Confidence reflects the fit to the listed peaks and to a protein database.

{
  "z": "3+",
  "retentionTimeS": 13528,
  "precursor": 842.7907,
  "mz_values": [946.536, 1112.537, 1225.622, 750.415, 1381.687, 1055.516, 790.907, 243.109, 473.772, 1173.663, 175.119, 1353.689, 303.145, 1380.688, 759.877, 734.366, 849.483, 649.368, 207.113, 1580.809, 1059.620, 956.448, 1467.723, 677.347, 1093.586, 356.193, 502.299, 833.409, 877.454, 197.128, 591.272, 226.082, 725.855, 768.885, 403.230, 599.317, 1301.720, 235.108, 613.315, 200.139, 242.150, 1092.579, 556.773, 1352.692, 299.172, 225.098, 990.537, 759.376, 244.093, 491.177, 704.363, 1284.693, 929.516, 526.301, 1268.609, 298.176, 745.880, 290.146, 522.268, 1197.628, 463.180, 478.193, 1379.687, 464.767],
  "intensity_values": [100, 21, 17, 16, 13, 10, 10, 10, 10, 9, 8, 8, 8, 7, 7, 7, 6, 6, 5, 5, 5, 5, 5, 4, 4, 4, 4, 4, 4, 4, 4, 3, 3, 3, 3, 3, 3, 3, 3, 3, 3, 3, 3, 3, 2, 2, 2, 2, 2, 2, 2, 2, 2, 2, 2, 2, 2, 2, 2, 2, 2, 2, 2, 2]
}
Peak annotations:
m/z 175.12: y1 +R
m/z 290.15: y2 +D
m/z 403.23: y3 +L
m/z 502.30: y4 +V
m/z 649.37: y5 +F
m/z 750.42: y6 +T
m/z 849.48: y7 +V
m/z 946.54: y8 +P
m/z 473.77: y8^2+
m/z 1059.62: y9 +L
m/z 1173.66: y10 +N
m/z 1301.72: y11 +Q
m/z 235.11: b2 +AY
m/z 478.19: b4 +DQ
m/z 591.27: b5 +L
m/z 704.36: b6 +I
m/z 956.45: b8 +HD
m/z 1055.52: b9 +V
m/z 1112.54: b10 +G
m/z 556.77: b10^2+
m/z 1225.62: b11 +I
m/z 613.32: b11^2+
m/z 1353.69: b12 +Q
m/z 677.35: b12^2+
m/z 1467.72: b13 +N
m/z 734.37: b13^2+
m/z 1580.81: b14 +L
m/z 790.91: b14^2+
m/z 929.52: y8-NH3
m/z 464.77: y8-H2O^2+
m/z 1284.69: y11-NH3
m/z 725.86: b13-NH3^2+
m/z 207.11: a2
m/z 1197.63: a11
m/z 197.13: internal PV
m/z 242.15: internal QL
m/z 243.11: internal QN
m/z 244.09: internal DQ
m/z 298.18: internal PVT
m/z 299.17: internal GIQ
m/z 356.19: internal IQN
Likeliest peptide: AYDQLIHDVGIQNLPVTFVLDR
Conf.: fairly high, 90%
Chemical formula: C115H180N30O34 | Theoretical neutral mass: 2525.3278 Da | Error: +8.9 ppm | Cleavages seen: 18 of 21 | Neutral mass: 2525.350 Da | Residues the ladder does not order: A1-Y2, D3-Q4, H7-D8

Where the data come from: Conditions of this sample: organism: Synechococcus; treatment: cyanophage infection. Digestion: trypsin. For these measurements the instrument was Q Exactive and fragmentation was done by HCD.